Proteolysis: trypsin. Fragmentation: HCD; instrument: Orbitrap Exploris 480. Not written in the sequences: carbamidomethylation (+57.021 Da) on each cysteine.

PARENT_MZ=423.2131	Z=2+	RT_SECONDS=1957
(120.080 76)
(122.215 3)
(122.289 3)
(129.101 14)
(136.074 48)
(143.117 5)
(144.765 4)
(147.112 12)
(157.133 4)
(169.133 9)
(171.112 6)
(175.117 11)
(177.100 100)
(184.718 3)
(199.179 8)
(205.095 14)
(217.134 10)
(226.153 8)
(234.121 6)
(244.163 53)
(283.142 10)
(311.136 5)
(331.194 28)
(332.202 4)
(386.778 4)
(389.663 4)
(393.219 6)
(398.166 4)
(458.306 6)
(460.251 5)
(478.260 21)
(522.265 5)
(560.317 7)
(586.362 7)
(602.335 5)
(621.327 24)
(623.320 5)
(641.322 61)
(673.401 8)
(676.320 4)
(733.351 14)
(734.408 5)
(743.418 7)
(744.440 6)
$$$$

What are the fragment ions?
147.11,y1
244.16,y2
331.19,y3
478.26,y4
641.32,y5
205.10,b2
129.10,y1-H2O
226.15,y2-H2O
460.25,y4-H2O
177.10,a2
283.14,internal-FY-CO
311.14,internal-FY
398.17,internal-YFS
120.08,immonium F
136.07,immonium Y

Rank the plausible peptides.
GFYFSPK (very high)

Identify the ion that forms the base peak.
m/z 177.100: a2, the first 2 residues (GF), charge 1+, minus CO.

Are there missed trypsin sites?
None.

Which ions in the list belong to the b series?
b2.